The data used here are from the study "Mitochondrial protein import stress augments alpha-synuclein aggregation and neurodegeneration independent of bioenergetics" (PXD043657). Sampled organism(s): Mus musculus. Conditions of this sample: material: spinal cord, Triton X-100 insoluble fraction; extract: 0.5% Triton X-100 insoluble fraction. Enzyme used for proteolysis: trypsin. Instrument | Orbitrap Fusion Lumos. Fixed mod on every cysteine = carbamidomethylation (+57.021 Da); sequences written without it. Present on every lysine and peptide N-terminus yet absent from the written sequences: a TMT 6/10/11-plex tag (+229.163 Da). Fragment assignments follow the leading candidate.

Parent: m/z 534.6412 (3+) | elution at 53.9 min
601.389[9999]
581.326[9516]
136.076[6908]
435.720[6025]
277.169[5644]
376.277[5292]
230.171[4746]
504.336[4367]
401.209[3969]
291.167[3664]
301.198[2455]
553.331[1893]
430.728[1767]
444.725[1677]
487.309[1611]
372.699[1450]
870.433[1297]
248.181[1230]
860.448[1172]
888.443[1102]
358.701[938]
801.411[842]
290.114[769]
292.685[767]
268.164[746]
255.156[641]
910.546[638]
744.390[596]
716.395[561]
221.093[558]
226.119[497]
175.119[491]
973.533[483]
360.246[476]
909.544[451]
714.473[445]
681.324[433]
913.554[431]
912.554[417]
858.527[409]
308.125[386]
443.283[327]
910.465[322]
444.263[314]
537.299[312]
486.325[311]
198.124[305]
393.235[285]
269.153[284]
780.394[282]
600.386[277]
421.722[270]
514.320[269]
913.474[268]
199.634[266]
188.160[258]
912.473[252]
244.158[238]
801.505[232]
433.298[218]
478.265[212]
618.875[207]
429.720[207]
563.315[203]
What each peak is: 226.119 internal-AGP | 230.171 tag ion | 292.685 y4-NH3++ | 301.198 y4++ | 376.277 y1 | 601.389 y4 | 714.473 y5 | 716.395 b5 | 860.448 a7 | 870.433 b7-H2O | 888.443 b7
First choice: GFPGQDGLAGPK [90%]
PTMs: only the fixed ones; Molecular formula: C67[13C]8H118N16[15N]2O20; Calculated monoisotopic mass: 1600.8979 Da; Bonds covered: 4 of 11; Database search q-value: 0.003; Protein match: Collagen alpha-1(II) chain (Col2a1, P28481); Precursor neutral mass: 1600.902 Da; Order not shown by the fragments: G1-Q5, D6-G7, A9-P11